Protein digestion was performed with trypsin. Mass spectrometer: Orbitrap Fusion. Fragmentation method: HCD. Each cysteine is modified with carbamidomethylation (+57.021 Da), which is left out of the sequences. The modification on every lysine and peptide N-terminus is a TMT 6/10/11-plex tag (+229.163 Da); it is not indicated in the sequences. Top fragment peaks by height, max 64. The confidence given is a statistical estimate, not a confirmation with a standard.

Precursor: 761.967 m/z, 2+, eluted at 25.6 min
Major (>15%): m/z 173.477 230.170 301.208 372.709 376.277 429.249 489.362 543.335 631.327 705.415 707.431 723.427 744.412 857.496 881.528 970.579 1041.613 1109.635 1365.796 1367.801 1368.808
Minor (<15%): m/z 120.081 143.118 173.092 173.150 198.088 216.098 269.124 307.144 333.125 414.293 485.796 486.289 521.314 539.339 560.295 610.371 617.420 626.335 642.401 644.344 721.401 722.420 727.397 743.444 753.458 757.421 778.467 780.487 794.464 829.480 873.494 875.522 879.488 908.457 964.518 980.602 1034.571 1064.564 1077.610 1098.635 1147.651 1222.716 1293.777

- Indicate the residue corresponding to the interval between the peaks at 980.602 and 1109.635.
  The two peaks differ by 129.033; this matches glutamate (E), residue mass 129.043.

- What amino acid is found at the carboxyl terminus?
  K, lysine.

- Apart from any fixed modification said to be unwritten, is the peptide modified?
  No, there is none to report.

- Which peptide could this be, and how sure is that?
  ALEVTYQLK
Chance of being right: 0.99

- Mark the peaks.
  y1 376.277, y2 489.362, y3 617.420, y4 780.487, y5 881.528, y6 980.602, y7 1109.635, y8 1222.716, b1 301.208, b2 414.293, b3 543.335, b4 642.401, b5 743.444, b7 1034.571, b8 1147.651, prec-17^2+ 753.458, tag ion 230.170

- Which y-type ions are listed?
  y1, y2, y3, y4, y5, y6, y7 and y8.

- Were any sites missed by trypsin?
  No, none.